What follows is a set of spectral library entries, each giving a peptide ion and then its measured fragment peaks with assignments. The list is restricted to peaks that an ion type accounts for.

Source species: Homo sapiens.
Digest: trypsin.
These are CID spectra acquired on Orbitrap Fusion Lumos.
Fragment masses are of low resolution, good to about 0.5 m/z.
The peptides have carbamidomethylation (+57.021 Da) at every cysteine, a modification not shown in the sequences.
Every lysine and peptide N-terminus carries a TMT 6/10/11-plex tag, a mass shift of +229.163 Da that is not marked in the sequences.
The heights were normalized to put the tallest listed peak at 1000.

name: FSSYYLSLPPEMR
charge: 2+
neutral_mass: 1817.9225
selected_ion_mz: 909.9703
msms:
  306.1: 296  # y2
  377.3: 116  # b1
  464.2: 67  # b2
  532.2: 105  # y4
  551.4: 121  # b3
  612.3: 188  # y5-NH3
  629.3: 1000  # y5
  686.5: 86  # a4
  714.5: 214  # b4
  725.4: 78  # y6-NH3
  742.6: 324  # y6
  829.6: 500  # y7
  849.5: 142  # a5
  877.3: 456  # b5
  901.1: 168  # p-H2O 2+
  942.5: 221  # y8
  972.4: 72  # b6-H2O
  990.6: 332  # b6
  1059.6: 304  # b7-H2O
  1077.6: 599  # b7
  1087.7: 66  # y9-H2O
  1105.7: 253  # y9
  1162.7: 103  # a8
  1172.7: 996  # b8-H2O
  1190.7: 489  # b8
  1268.7: 237  # y10
  1287.7: 69  # b9
  1355.7: 248  # y11
  1442.8: 484  # y12
  1443.8: 111  # y12 isotope
  1513.9: 299  # b11
  1645.0: 71  # b12
Estimated confidence: confident, 99%

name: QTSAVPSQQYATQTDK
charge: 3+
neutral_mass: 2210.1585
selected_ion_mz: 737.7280
msms:
  376.3: 143  # y1
  441.2: 89  # b2-H2O
  491.4: 352  # y2
  492.3: 88  # y2 isotope
  579.1: 182  # b9 2+
  592.4: 534  # y3
  593.4: 192  # y3 isotope
  617.4: 59  # b4
  660.7: 548  # b10 2+
  696.3: 291  # b11 2+
  702.5: 82  # y4-H2O
  716.5: 1000  # b5
  717.5: 568  # b5 isotope
  720.4: 227  # y4
  721.6: 73  # y4 isotope
  746.8: 94  # b12 2+
  748.4: 60  # y11 2+
  803.5: 92  # y5-H2O
  821.5: 166  # y5
  822.5: 102  # y5 isotope
  861.4: 658  # b14 2+
  874.5: 108  # y6-H2O
  892.6: 121  # y6
  1028.6: 56  # b8
  1037.6: 51  # y7-H2O
  1038.6: 53  # y7-NH3
  1055.7: 39  # y7
  1156.7: 68  # b9
Estimated confidence: confident, 99%